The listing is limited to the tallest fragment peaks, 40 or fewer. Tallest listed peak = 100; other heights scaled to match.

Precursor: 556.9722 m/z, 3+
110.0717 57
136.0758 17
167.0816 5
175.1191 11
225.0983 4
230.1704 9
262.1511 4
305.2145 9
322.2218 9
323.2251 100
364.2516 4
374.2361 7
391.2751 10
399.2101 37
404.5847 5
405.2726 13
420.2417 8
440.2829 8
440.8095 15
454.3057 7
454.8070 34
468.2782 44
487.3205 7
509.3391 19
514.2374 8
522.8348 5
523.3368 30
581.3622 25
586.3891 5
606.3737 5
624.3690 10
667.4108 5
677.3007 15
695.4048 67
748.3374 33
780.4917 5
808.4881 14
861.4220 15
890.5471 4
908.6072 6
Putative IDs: {"[TMTpro]-YINILAYDHSR": "99%"}
Molecular formula: C70[13C]7H118N18[15N]2O21; Intensity explained: 55%; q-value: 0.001; Protein: Receptor-type tyrosine-protein phosphatase gamma (PTPRG, P23470); Taxon: Homo sapiens; Measured neutral mass: 1667.895 Da; Residues whose order the peaks leave open: none
Labelled peaks: imm H = 110.0717 | imm Y = 136.0758 | y(1) = 175.1191 | int(HS) = 225.0983 | y(2) = 262.1511 | whole tag = 305.2145 | y(3) = 399.2101 | a(1) = 440.2829 | int(INIL) = 454.3057 | b(1) = 468.2782 | y(4) = 514.2374 | b(2) = 581.3622 | a(3) = 667.4108 | y(5) = 677.3007 | b(3) = 695.4048 | y(6) = 748.3374 | a(4) = 780.4917 | b(4) = 808.4881 | y(7) = 861.4220

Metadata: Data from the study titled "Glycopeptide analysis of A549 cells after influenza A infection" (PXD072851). Experimental condition: organism: Homo sapiens; influenza A virus; strain: A549; material: cells; fraction: F13. The proteins were cleaved with trypsin. Fragmentation was done with HCD.